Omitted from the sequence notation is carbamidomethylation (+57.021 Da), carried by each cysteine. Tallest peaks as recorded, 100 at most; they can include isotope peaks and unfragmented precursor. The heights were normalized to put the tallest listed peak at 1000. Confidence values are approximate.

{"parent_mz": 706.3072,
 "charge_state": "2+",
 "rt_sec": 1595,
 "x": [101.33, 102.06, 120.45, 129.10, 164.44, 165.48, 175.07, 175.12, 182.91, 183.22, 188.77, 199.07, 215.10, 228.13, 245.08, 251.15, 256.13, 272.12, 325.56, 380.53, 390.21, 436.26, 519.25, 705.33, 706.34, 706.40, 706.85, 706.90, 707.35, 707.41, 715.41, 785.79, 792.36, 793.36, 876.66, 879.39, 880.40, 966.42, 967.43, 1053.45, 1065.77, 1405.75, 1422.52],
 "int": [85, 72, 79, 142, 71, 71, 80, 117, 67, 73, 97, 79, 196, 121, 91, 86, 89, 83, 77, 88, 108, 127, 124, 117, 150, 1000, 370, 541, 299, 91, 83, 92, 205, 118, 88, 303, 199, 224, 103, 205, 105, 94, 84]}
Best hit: VDGSSSSSWEQSR (99%)
Modifications: none
Formula: C56H86N18O25
Theoretical neutral mass: 1410.6012 Da
Precursor mass error: -0.9 ppm
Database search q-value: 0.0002
Observed mass: 1410.600 Da
Peak labels: 175.12 y1 +R, 390.21 y3 +QS, 519.25 y4 +E, 792.36 y6 +SW, 879.39 y7 +S, 966.42 y8 +S, 1053.45 y9 +S, 215.10 b2 +VD, 272.12 b3 +G, 175.07 int(SS), 102.06 immonium E, 793.36 y6 M+1, 880.40 y7 M+1, 967.43 y8 M+1

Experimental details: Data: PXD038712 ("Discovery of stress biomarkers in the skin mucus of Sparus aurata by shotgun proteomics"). Sample source (organism): Sparus aurata. The protease here was trypsin. The instrument in this experiment was Q Exactive.